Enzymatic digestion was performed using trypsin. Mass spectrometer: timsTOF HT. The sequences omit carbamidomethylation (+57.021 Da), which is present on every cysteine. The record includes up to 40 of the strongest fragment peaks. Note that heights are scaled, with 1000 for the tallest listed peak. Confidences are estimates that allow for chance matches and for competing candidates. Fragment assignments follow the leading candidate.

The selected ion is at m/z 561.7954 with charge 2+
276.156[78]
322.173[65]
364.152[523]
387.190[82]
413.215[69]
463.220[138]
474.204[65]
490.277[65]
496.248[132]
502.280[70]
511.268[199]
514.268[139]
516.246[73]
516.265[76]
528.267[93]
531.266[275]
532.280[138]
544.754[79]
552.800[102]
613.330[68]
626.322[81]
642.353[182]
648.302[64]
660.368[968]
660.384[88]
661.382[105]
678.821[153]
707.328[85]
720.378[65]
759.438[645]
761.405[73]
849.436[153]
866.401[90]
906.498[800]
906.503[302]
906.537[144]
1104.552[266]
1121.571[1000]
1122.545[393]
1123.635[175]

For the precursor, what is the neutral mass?
Evaluating 2 × (m/z − 1.00728) gives 1121.576 Da.

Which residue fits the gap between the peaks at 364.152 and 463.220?
The step is 99.068; valine (V) has residue mass 99.068 and matches it.

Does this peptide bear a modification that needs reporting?
No, none to report.

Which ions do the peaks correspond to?
660.368 y5
759.438 y6
364.152 b3
906.503 y7
511.268 y8 2+
642.353 y5-H2O
514.268 y4-H2O
463.220 b4
532.280 y4
387.190 y3-NH3
276.156 y2
322.173 y5-NH3 2+

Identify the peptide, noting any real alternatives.
TDFVKQQEK (0.99)

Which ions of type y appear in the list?
y2, y4, y5, y6, y7 and y8.

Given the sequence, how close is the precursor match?
The m/z calculates to 561.7931, so the error is +4.1 ppm.

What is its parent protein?
GLPGLI family protein (D1631_02685, A0A3M7TBW0), residues 213 to 221; number of other genes with the same peptide: 1.

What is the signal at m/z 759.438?
The signal at m/z 759.438 corresponds to y6, namely the last 6 residues (VKQQEK), charge 1+.